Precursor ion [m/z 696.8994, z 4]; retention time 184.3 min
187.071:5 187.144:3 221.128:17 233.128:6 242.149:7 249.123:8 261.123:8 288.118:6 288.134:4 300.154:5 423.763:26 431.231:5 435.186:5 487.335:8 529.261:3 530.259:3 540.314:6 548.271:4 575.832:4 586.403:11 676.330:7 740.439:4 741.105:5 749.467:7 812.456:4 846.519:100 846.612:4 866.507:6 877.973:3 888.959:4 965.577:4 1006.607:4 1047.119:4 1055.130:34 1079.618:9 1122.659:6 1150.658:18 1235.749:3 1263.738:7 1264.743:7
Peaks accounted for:
  487.335 y4
  586.403 y5
  749.467 y6
  846.519 y7
  423.763 y7++
  1006.607 y18++
  1055.130 y19++
  249.123 b2
  435.186 b4
  548.271 b5
  676.330 b6
  877.973 b16++
  288.134 b3-H2O
  530.259 b5-H2O
  221.128 a2
  187.071 internal GE
  233.128 internal PY-CO
  242.149 internal LQ
  261.123 internal PY
  288.118 internal TGE
  300.154 internal GEL
  431.231 internal PYVA
Possible sequences:
  FTGELQPGITLRDLVNAIPYVAIKR (prob. 90%)
Chemical formula: C128H210N34O35
Explained intensity: 74%
Backbone bonds with an ion: 10 of 24
Observed mass: 2783.568 Da

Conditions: The specimen is from Chlorobaculum tepidum TLS. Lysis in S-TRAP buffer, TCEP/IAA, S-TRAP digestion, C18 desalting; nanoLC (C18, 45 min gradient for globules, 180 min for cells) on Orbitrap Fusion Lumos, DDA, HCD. The sample: material: whole cell lysate; time: 40 hours post incubation. The protein sample was treated with trypsin for digestion. How were the ions fragmented? By HCD.